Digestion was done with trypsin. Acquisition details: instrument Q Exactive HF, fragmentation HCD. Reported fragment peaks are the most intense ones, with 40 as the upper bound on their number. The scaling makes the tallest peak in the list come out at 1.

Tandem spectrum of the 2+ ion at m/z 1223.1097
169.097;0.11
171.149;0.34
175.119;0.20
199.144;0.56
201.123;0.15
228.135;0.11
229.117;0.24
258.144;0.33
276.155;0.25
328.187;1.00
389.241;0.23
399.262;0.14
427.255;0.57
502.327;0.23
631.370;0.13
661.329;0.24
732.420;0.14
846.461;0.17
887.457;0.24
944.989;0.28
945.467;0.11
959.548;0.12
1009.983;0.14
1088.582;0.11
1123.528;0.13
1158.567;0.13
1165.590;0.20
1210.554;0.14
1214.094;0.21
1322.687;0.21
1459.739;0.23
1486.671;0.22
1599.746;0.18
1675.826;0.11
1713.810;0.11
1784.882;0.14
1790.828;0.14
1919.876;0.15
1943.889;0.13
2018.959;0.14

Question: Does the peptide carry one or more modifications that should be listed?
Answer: No modification to report.

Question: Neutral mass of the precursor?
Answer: Taking the proton mass 1.00728 off the m/z and then multiplying by 2 gives 2444.205 Da.

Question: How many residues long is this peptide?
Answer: 21 residues.

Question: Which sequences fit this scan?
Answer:
1) VVEVVEDTDHSFELNTELLEK: 99%

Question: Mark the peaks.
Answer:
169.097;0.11 ?
171.149;0.34 a2
175.119;0.20 ?
199.144;0.56 b2
201.123;0.15 VE-CO internal
228.135;0.11 LN internal
229.117;0.24 VE internal
258.144;0.33 y2-H2O
276.155;0.25 y2
328.187;1.00 b3
389.241;0.23 y3
399.262;0.14 a4
427.255;0.57 b4
502.327;0.23 y4
631.370;0.13 y5
661.329;0.24 ?
732.420;0.14 y6
846.461;0.17 y7
887.457;0.24 ?
944.989;0.28 ?
945.467;0.11 ?
959.548;0.12 y8
1009.983;0.14 y17 2+
1088.582;0.11 y9
1123.528;0.13 b10
1158.567;0.13 ?
1165.590;0.20 ?
1210.554;0.14 b11
1214.094;0.21 prec-H2O 2+
1322.687;0.21 y11
1459.739;0.23 y12
1486.671;0.22 b13
1599.746;0.18 b14
1675.826;0.11 y14
1713.810;0.11 b15
1784.882;0.14 ?
1790.828;0.14 y15
1919.876;0.15 y16
1943.889;0.13 b17
2018.959;0.14 y17

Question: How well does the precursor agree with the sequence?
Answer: The error is +3.7 ppm relative to the theoretical m/z of 1223.1052.

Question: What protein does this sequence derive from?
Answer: GB1/RHD3-type G domain-containing protein (atln-1, Q9BMU4, Caenorhabditis elegans), residues 35 to 55.